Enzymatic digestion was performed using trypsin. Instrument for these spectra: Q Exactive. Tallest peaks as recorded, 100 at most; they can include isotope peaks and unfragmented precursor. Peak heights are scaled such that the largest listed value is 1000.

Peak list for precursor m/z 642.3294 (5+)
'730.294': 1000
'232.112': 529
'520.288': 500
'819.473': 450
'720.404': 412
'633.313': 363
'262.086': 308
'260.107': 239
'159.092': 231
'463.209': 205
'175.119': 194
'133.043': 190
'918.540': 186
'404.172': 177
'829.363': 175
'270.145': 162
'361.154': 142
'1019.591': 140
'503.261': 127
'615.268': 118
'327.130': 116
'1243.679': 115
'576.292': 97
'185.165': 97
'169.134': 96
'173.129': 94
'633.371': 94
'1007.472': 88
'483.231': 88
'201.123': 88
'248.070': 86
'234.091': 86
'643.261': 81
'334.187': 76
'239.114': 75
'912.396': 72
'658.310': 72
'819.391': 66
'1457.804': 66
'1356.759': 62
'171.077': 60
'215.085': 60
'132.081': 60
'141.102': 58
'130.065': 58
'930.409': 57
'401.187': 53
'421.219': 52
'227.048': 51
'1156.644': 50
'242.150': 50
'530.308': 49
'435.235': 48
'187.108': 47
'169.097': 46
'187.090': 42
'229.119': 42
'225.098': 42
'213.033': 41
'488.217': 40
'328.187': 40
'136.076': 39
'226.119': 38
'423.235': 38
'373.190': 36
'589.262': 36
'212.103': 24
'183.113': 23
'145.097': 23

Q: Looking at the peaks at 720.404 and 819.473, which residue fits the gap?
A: A residue mass of 99.068, that of valine (V), matches the observed gap of 99.069.

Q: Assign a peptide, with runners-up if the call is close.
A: SC(+57.02)RPNDVTC(+57.02)VLDPVHTISHTVVSLPTFR, secure

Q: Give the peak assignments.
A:
175.12,y1 +R
423.24,y3 +TF
520.29,y4 +P
633.37,y5 +L
720.40,y6 +S
819.47,y7 +V
918.54,y8 +V
1019.59,y9 +T
1156.64,y10 +H
1243.68,y11 +S
1356.76,y12 +I
1457.80,y13 +T
248.07,b2 +SC(+57.02)
404.17,b3 +R
615.27,b5 +PN
730.29,b6 +D
829.36,b7 +V
930.41,b8 +T
503.26,y4-NH3
912.40,b8-H2O
169.10,int VS-H2O
173.13,int VT-CO
183.11,int VT-H2O
187.11,int VS
201.12,int VT
212.10,int PN
225.10,int SH
229.12,int LD
232.11,int C(+57.02)V-CO
234.09,int TC(+57.02)-CO
239.11,int HT
260.11,int C(+57.02)V
262.09,int TC(+57.02)
327.13,int PND
328.19,int VLD
334.19,int PVH
361.15,int VTC(+57.02)
373.19,int C(+57.02)VL
435.24,int PVHT
483.23,int RPND
488.22,int C(+57.02)VLD
133.04,imm. C(cam)